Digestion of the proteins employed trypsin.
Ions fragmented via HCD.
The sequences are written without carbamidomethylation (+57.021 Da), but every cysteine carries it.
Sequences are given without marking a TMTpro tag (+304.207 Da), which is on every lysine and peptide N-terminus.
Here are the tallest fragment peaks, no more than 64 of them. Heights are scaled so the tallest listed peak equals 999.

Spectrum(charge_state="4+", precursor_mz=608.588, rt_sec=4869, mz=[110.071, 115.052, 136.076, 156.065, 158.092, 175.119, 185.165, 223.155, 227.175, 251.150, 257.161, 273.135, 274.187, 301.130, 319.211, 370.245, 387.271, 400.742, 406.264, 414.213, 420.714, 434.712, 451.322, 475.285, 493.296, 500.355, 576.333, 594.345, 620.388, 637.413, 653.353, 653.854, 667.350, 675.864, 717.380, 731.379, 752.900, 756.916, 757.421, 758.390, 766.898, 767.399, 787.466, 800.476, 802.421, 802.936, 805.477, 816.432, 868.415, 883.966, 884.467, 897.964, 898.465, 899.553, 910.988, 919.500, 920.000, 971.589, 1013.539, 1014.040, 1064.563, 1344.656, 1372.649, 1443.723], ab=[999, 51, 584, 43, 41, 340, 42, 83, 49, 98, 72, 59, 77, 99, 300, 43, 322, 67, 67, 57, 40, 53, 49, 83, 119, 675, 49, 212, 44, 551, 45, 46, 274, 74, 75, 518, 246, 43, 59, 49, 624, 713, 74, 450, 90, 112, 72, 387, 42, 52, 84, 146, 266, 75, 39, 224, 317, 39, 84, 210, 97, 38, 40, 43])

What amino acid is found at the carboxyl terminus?
R, that is, arginine.

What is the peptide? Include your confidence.
* TSTPLDREEQAVYHLLVR: 99%

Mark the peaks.
110.071 [Imm-H]; 136.076 [Imm-Y]; 158.092 [y1-NH3]; 175.119 [y1]; 223.155 [internal HL-CO]; 227.175 [internal LL]; 251.150 [internal HL]; 257.161 [y2-NH3]; 273.135 [internal YH-CO]; 274.187 [y2]; 301.130 [internal YH]; 319.211 [y5^2]; 370.245 [y3-NH3]; 387.271 [y3]; 400.742 [y6^2]; 406.264 [b1]; 414.213 [internal YHL]; 475.285 [b2-H2O]; 493.296 [b2]; 500.355 [y4]; 576.333 [b3-H2O]; 594.345 [b3]; 620.388 [y5-NH3]; 637.413 [y5]; 667.350 [b9^2]; 731.379 [b10^2]; 756.916 [y12^2]; 757.421 [y12^2 iso1]; 758.390 [b11-NH3^2]; 766.898 [b11^2]; 767.399 [b11^2 iso1]; 800.476 [y6]; 816.432 [b12^2]; 897.964 [b13^2]; 898.465 [b13^2 iso1]; 899.553 [y7]; 910.988 [y15-NH3^2]; 919.500 [b6]; 1013.539 [y17^2]

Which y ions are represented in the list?
y1, y2, y3, y4, y5, y6, y7, y12 and y17.

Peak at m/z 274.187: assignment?
The peak at m/z 274.187 comes from y2, that is, the last 2 residues (VR), charge 1+.

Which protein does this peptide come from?
Protocadherin Fat 1 (FAT1, Q14517), residues 3081 to 3098.